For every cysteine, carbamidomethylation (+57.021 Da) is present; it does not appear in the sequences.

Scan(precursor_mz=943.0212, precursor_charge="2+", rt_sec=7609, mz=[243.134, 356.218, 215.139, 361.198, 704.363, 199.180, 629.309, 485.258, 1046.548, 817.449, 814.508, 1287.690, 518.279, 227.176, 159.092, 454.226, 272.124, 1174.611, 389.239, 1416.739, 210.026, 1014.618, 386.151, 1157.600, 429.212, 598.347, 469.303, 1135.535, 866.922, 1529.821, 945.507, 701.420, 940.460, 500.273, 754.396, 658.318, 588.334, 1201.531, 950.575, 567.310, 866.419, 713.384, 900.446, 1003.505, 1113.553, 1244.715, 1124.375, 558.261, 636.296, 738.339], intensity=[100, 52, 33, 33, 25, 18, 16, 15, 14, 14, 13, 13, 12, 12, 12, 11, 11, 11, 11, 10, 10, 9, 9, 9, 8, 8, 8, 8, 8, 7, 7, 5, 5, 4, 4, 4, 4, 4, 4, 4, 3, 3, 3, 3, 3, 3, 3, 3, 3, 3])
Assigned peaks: [(389.24, "y(3) +LEK"), (518.28, "y(4) +E"), (704.36, "y(5) +W"), (817.45, "y(6) +I"), (945.51, "y(7) +Q"), (1046.55, "y(8) +T"), (1174.61, "y(9) +Q"), (1287.69, "y(10) +L"), (1416.74, "y(11) +E"), (1529.82, "y(12) +I"), (243.13, "b(2) +LE"), (356.22, "b(3) +I"), (469.30, "b(4) +I"), (598.35, "b(5) +E"), (500.27, "y(4)-H2O"), (215.14, "a(2)"), (199.18, "int(II-CO)"), (227.18, "int(II)"), (429.21, "int(IWE)"), (485.26, "int(EIIE)"), (159.09, "immonium W")]
Candidate peptides:
1. LEIIELQTQIWELEK - 99%
Theoretical neutral mass: 1884.0244 Da | Precursor mass error: +1.8 ppm | Matched intensity: 66% | Bond coverage: 11 of 14 | From protein: Leucine-rich repeat-containing protein DDB_G0290503 isoform X1 (LOC106569441, A0ABM3CUI0) | Taxon: Salmo salar | Precursor neutral mass: 1884.028 Da | Specificity: one end was not made by the enzyme | Order not fixed by the main ion series: L1-E2, L13-K15

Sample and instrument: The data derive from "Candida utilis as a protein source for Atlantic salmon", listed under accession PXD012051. The sample analysed here came from Salmo salar. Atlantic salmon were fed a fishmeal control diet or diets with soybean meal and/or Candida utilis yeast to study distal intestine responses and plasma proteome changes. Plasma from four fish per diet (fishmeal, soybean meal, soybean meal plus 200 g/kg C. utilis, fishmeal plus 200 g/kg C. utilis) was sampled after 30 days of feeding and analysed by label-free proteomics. The sample: material: blood plasma. Proteins were digested with trypsin. Measured on Q Exactive.